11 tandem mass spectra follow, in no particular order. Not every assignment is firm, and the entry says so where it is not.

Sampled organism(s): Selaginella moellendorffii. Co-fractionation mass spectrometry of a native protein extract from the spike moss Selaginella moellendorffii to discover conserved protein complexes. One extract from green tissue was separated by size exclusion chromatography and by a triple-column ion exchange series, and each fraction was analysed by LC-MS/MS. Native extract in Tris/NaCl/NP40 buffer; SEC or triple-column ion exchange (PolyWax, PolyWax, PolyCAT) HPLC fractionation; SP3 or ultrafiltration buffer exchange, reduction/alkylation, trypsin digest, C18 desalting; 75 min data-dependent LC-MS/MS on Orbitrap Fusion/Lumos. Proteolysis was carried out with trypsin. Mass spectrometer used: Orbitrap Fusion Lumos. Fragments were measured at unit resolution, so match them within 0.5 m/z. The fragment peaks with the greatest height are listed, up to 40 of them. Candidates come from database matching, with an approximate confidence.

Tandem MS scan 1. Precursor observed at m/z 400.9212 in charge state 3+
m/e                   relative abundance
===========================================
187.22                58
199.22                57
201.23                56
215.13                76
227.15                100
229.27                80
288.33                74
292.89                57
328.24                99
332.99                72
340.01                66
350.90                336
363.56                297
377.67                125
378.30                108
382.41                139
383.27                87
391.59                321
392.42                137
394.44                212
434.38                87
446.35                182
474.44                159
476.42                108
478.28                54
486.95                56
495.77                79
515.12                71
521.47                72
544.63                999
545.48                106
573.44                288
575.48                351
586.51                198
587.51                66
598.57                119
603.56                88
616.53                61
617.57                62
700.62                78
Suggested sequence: no confident match
Precursor neutral mass: 1199.742 Da

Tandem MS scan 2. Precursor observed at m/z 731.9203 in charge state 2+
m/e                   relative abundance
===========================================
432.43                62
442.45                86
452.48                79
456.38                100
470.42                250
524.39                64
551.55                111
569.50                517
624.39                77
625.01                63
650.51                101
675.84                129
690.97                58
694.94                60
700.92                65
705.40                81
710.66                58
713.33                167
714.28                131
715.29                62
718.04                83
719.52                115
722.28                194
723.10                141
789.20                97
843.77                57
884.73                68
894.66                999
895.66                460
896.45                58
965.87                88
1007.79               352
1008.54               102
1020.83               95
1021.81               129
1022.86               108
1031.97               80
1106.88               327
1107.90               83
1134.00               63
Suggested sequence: GSLVVIPAFFPSTK (tentative)
Precursor neutral mass: 1461.826 Da
Peak labels: 432.43 (y4), 894.66 (y8), 1007.79 (y9 +I), 1106.88 (y10 +V), 456.38 (b5), 569.50 (b6 +I), 884.73 (b9 +PAF), 1031.97 (b10 +F), 551.55 (b6-H2O), 719.52 (b8-H2O), 895.66 (y8 M+1), 1107.90 (y10 M+1)

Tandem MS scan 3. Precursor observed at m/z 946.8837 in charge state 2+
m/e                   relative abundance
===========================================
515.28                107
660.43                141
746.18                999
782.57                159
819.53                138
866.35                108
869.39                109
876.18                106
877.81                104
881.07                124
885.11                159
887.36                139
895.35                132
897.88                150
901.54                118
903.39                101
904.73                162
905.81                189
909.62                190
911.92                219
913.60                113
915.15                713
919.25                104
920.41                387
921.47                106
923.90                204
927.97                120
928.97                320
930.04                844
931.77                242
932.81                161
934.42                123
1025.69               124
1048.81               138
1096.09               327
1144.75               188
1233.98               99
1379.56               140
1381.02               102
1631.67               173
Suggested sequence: unassigned
Precursor neutral mass: 1891.753 Da

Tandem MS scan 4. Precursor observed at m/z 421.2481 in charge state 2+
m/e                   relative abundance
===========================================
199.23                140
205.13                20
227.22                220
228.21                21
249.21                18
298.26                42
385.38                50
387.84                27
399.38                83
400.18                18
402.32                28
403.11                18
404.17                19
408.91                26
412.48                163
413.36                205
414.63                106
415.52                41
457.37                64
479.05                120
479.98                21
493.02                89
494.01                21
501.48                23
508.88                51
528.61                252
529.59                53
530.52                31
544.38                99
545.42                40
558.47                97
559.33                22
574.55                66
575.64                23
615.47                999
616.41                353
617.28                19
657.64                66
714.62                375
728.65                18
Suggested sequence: IIASPNAR (fair)
Precursor neutral mass: 840.482 Da
Peak labels: 457.37 (y4), 544.38 (y5 +S), 615.47 (y6 +A), 227.22 (b2 +II), 298.26 (b3 +A), 385.38 (b4 +S), 199.23 (a2), 412.48 (precursor-H2O^2), 545.42 (y5 M+1), 616.41 (y6 M+1)

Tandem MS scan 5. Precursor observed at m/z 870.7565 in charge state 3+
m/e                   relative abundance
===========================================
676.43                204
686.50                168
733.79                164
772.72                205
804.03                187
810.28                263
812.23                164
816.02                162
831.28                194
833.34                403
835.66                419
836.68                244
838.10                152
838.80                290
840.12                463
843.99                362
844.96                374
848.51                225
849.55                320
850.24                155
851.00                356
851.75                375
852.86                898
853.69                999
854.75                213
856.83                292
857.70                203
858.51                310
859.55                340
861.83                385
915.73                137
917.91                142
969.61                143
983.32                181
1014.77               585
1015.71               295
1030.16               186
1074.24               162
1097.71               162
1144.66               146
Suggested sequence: unknown
Precursor neutral mass: 2609.248 Da

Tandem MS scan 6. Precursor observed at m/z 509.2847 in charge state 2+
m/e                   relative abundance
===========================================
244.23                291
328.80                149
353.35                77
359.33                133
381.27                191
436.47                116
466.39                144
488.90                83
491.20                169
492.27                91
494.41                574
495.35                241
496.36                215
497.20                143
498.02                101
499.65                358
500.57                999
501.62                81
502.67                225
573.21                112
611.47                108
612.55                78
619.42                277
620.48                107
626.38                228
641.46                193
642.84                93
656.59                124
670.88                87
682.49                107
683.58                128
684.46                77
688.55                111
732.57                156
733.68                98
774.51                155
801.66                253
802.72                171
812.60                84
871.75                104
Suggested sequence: EGVLIFDPK (fair)
Precursor neutral mass: 1016.555 Da
Peak labels: 244.23 (y2 +PK), 359.33 (y3 +D), 619.42 (y5 +IF), 732.57 (y6 +L), 774.51 (b7), 381.27 (b4-H2O), 494.41 (b5-H2O), 641.46 (b6-H2O), 500.57 (precursor-H2O^2), 495.35 (b5-H2O M+1), 620.48 (y5 M+1)

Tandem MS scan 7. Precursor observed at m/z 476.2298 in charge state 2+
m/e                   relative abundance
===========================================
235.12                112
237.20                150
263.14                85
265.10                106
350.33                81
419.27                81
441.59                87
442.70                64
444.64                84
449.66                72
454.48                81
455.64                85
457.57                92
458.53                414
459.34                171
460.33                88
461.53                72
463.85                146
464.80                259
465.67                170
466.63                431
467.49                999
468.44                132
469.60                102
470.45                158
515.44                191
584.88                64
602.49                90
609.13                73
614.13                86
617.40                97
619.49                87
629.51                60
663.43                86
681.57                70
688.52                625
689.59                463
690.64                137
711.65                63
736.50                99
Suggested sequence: DFSSPTAAR (speculative)
Precursor neutral mass: 950.445 Da
Peak labels: 515.44 (y5), 602.49 (y6 +S), 263.14 (b2 +DF), 350.33 (b3 +S), 617.40 (b6-H2O), 688.52 (b7-H2O), 235.12 (a2), 467.49 (precursor-H2O^2)

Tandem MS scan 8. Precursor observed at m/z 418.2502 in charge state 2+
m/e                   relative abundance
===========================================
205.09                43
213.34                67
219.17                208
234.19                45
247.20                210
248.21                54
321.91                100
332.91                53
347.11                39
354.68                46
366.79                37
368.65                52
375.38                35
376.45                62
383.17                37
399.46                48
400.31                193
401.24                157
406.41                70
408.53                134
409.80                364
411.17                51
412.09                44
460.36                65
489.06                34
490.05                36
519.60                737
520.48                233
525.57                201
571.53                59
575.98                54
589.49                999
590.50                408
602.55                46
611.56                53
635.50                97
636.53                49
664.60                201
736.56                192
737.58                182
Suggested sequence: unknown
Precursor neutral mass: 834.486 Da

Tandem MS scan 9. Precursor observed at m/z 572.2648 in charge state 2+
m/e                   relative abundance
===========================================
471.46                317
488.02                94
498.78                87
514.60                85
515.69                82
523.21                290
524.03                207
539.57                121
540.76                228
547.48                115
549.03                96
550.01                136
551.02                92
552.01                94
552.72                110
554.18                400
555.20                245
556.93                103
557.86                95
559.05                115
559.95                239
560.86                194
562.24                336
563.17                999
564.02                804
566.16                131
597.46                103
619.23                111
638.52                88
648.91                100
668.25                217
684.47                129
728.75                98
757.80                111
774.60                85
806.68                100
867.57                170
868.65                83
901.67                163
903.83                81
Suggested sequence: not identified
Precursor neutral mass: 1142.515 Da

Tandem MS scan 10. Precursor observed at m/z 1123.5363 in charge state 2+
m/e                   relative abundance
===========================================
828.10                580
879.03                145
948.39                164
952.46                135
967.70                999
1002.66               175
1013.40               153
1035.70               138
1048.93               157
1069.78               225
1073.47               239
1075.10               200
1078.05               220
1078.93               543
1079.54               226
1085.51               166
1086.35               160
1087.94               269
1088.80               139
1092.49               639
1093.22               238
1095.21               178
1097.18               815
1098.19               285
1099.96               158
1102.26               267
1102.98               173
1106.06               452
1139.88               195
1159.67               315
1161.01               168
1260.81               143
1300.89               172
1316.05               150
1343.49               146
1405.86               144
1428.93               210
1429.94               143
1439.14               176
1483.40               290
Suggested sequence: no confident match
Precursor neutral mass: 2245.058 Da

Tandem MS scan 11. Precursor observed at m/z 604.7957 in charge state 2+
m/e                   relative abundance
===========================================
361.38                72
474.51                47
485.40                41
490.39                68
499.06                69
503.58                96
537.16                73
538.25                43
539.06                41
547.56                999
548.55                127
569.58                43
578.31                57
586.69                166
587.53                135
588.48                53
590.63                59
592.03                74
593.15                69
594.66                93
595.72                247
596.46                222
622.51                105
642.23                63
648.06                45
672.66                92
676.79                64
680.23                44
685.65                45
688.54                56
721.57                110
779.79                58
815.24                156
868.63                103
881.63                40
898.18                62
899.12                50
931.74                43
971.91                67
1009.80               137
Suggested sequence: DPQFVHYFR (fair)
Precursor neutral mass: 1207.577 Da
Peak labels: 485.40 (y3 +YFR), 622.51 (y4 +H), 721.57 (y5 +V), 361.38 (y5^2), 868.63 (y6 +F), 499.06 (y7^2 +Q), 547.56 (y8^2 +P), 595.72 (precursor-H2O^2)